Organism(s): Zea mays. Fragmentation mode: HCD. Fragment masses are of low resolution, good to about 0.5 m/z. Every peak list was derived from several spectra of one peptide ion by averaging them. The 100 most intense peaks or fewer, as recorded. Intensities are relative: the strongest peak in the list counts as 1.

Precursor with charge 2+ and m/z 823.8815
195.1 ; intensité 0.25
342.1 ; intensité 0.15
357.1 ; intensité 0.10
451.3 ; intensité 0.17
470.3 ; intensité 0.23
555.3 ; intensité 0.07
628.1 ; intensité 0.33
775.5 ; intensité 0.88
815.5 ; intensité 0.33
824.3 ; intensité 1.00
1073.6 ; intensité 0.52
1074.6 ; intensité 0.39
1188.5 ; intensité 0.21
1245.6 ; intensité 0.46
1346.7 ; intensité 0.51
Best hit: NGETGDWIGTFQGHK
Match confidence: 0.90
PTMs: none
Chemical formula: C72H103N21O24
Bonds covered: 4 of 14
Fragment ions:
| m/z | ion |
|---|---|
| 1073.6 | y9 |
| 1188.5 | y10 |
| 1245.6 | y11 |
| 1346.7 | y12 |
| 451.3 | y4-18 |
| 1074.6 | y9 13C |